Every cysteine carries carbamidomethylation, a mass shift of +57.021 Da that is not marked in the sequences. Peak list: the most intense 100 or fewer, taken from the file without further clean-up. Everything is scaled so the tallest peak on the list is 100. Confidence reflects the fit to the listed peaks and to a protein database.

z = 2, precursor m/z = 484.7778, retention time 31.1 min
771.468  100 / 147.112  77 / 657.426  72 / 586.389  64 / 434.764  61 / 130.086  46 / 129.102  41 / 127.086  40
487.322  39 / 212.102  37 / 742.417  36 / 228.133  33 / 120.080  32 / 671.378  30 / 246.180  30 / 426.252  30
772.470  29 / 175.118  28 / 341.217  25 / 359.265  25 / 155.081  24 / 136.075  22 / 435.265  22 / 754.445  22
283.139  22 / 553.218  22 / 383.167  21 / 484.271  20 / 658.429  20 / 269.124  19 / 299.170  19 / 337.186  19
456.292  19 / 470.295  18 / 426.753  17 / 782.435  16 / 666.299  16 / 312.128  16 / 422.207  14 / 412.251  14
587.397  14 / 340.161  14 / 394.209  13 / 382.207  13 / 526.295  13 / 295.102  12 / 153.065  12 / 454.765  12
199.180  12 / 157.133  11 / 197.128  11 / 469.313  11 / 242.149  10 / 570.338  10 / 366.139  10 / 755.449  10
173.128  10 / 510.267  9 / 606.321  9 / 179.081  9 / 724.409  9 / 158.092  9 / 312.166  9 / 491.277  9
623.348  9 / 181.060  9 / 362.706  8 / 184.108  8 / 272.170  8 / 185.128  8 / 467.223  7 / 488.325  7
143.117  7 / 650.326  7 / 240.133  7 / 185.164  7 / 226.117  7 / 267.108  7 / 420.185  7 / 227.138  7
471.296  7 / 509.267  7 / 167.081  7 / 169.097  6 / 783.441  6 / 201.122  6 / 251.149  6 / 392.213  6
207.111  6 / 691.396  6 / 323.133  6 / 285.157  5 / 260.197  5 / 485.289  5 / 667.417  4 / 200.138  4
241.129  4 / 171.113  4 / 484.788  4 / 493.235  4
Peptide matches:
* (+43.01)-GPNAVQLVK (prob. 0.99)
Calculated mass: 967.5451 Da | Mass error: -4.2 ppm | Cleavages seen: 8 of 8 | Order not fixed by the main ion series: none
Peaks accounted for: 147.112 is y1 | 246.180 is y2 | 359.265 is y3 | 487.322 is y4 | 586.389 is y5 | 657.426 is y6 | 771.468 is y7 | 434.764 is y8^2+ | 312.128 is b3 | 383.167 is b4 | 129.102 is y1-H2O | 130.086 is y1-NH3 | 469.313 is y4-H2O | 470.295 is y4-NH3 | 754.445 is y7-NH3 | 426.252 is y8-NH3^2+ | 295.102 is b3-NH3 | 366.139 is b4-NH3 | 283.139 is int PNA | 285.157 is int NAV | 299.170 is int AVQ | 341.217 is int VQL | 382.207 is int PNAV | 412.251 is int AVQL | 510.267 is int PNAVQ | 623.348 is int PNAVQL | 426.753 is y8-NH3^2+ M+1 | 435.265 is y8^2+ M+1 | 471.296 is y4-NH3 M+1 | 488.325 is y4 M+1 | 587.397 is y5 M+1 | 658.429 is y6 M+1 | 755.449 is y7-NH3 M+1 | 772.470 is y7 M+1

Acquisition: The sample comes from Homo sapiens. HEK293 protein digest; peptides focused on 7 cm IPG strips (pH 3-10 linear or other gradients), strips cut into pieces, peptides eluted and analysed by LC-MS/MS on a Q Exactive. Experimental condition: run type: fraction series; strain: HEK293; material: cells; dose: 1 mg peptide; fraction: 04. Enzyme: trypsin. These are HCD spectra.